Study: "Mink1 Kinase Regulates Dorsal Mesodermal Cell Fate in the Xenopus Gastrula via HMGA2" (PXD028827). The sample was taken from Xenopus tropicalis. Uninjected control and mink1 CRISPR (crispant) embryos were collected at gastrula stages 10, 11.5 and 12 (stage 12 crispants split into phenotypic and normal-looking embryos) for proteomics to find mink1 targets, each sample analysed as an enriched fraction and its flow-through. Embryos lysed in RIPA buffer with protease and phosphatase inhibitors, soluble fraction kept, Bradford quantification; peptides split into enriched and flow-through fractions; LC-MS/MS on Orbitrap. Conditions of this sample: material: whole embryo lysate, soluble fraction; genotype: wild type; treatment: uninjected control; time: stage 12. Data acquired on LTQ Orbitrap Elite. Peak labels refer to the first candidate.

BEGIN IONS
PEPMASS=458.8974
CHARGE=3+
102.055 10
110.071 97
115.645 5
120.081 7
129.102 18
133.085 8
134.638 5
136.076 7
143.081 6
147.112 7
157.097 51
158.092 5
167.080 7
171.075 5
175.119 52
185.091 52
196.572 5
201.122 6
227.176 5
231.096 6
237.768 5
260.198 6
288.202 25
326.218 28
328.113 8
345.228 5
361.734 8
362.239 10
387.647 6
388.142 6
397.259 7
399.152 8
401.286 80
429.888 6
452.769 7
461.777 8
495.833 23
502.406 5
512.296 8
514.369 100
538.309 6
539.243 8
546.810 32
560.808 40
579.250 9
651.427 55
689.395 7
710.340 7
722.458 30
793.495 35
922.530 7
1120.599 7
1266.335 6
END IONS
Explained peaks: {"Imm-E": 102.055, "Imm-H": 110.071, "internal AA": 143.081, "a2": 157.097, "y1-NH3": 158.092, "b2-H2O": 167.080, "y1": 175.119, "b2": 185.091, "internal II": 227.176, "internal TE": 231.096, "y2": 288.202, "y5^2+": 326.218, "y6^2+": 361.734, "y7^2+": 397.259, "y3": 401.286, "y11^3+": 429.888, "y8-H2O^2+": 452.769, "y8^2+": 461.777, "y9^2+": 512.296, "y4": 514.369, "y10-H3PO4^2+": 546.810, "y5": 651.427, "y6": 722.458, "y7": 793.495, "y8": 922.530}
Peptide candidates:
1) SPS[+79.9663]TEAAHIILR (prob. 0.80)
2) S[+79.9663]PSTEAAHIILR (prob. 0.15)
Observed mass: 1373.670 Da